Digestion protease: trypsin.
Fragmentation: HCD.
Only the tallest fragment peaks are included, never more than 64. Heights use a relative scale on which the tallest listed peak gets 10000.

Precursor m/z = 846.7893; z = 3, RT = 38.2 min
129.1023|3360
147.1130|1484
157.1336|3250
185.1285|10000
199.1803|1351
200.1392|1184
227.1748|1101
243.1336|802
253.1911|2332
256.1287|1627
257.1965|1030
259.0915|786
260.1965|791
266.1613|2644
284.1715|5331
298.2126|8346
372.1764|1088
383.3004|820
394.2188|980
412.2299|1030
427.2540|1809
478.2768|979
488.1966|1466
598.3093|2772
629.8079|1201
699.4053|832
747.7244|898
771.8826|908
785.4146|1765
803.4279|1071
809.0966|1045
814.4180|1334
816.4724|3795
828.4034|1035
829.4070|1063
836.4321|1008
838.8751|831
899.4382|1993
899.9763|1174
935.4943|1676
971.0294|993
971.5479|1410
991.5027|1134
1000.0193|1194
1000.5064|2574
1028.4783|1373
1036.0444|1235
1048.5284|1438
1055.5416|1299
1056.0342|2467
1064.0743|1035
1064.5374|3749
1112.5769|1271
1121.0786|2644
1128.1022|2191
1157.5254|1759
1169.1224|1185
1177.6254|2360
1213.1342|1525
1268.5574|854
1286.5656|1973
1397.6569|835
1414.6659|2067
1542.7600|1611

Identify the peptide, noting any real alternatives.
  IALLEEAKKKKEEEATEWQHK (99%)

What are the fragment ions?
129.1023 [y1-H2O], 147.1130 [y1], 157.1336 [a2], 185.1285 [b2], 199.1803 [LL-CO internal], 200.1392 [AK internal], 227.1748 [LL internal], 243.1336 [LE internal], 257.1965 [KK internal], 259.0915 [EE internal], 266.1613 [y2-H2O], 284.1715 [y2], 298.2126 [b3], 372.1764 [LEE internal], 394.2188 [y3-H2O], 412.2299 [y3], 427.2540 [ALLE internal], 598.3093 [y4], 747.7244 [y18+++], 771.8826 [y12++], 785.4146 [y19+++], 809.0966 [y20+++], 828.4034 [y6], 829.4070 [y6 iso1], 899.4382 [y7], 899.9763 [y14++], 935.4943 [y15++], 971.0294 [b17++], 991.5027 [y16-NH3++], 1000.0193 [y16++], 1028.4783 [y8], 1056.0342 [y17-NH3++], 1064.0743 [b18++], 1064.5374 [y17++], 1112.5769 [y18-NH3++], 1121.0786 [y18++], 1128.1022 [b19++], 1157.5254 [y9], 1177.6254 [y19++], 1213.1342 [y20++], 1268.5574 [y10-H2O], 1286.5656 [y10], 1414.6659 [y11], 1542.7600 [y12]